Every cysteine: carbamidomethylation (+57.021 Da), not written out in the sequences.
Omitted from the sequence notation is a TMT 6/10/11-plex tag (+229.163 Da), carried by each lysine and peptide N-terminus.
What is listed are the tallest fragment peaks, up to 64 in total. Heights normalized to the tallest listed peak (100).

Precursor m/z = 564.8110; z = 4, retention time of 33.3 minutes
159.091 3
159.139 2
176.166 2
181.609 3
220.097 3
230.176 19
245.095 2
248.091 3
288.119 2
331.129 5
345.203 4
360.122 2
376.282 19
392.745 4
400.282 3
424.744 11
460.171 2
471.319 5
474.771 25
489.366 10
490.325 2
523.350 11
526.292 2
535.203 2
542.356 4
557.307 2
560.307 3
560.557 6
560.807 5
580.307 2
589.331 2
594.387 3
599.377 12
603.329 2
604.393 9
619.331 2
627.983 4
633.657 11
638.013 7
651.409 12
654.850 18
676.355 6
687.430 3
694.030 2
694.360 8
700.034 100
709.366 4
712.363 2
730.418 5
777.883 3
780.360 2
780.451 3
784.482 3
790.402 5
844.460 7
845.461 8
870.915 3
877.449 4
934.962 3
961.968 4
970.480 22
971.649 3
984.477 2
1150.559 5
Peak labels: nothing assigned
Match: no confident match

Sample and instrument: Biological source: Escherichia coli. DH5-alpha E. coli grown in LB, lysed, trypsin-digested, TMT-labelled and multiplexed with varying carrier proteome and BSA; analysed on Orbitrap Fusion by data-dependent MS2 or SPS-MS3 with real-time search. The sample: strain: DH5-alpha; material: cell lysate digest; medium: LB broth. The proteins underwent trypsin digestion. Note that the data were acquired on Orbitrap Fusion with HCD fragmentation.